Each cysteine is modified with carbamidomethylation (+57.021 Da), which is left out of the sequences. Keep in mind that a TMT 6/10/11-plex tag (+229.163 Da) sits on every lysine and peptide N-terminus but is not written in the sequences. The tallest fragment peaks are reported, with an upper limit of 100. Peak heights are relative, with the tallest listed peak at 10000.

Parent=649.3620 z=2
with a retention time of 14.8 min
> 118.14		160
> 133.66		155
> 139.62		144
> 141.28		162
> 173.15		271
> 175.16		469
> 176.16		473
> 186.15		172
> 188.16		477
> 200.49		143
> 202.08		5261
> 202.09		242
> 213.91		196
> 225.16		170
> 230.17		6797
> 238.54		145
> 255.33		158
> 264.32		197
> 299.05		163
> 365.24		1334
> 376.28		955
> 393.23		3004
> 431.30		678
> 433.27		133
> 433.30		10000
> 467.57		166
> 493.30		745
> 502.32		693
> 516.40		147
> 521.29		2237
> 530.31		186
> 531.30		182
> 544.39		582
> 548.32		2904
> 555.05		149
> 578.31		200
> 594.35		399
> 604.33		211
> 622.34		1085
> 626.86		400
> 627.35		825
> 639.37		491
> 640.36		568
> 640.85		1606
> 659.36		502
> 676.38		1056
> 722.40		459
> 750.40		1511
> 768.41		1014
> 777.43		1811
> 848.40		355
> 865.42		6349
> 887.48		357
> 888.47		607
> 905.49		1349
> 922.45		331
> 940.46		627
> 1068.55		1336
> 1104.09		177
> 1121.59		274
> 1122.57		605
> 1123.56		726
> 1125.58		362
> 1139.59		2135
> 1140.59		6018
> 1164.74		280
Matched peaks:
* 376.28 = y1 +K
* 433.30 = y2 +G
* 548.32 = y3 +N(deam)
* 676.38 = y4 +Q
* 777.43 = y5 +T
* 905.49 = y6 +Q
* 393.23 = b1 +Y
* 521.29 = b2 +Q
* 622.34 = b3 +T
* 750.40 = b4 +Q
* 865.42 = b5 +N(deam)
* 922.45 = b6 +G
* 530.31 = y3-H2O
* 531.30 = y3-NH3
* 659.36 = y4-NH3
* 887.48 = y6-H2O
* 888.47 = y6-NH3
* 604.33 = b3-H2O
* 848.40 = b5-NH3
* 365.24 = a1
* 493.30 = a2
* 594.35 = a3
* 722.40 = a4
* 640.36 = precursor-H2O^2
* 640.85 = precursor-NH3^2
* 230.17 = cleaved tag
Possible peptides:
  YQTQN(deam)GK (prob. 0.99)
Modifications: deamidation on N5
Chemical formula: C51[13C]8H94N12[15N]2O18
Monoisotopic mass: 1296.7080 Da
Precursor error: +1.1 ppm
Intensity explained: 63%
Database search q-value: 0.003
Order taken from the database: none

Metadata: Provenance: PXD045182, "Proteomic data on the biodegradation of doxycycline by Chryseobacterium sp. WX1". Taxonomy: Chryseobacterium sp. P567. Sample details: strain: WX1; material: cells; time: 24 h; medium: doxycycline degradation medium. Enzymatic digestion was performed using trypsin. Mass spectrometer Orbitrap Exploris 480, fragmentation HCD.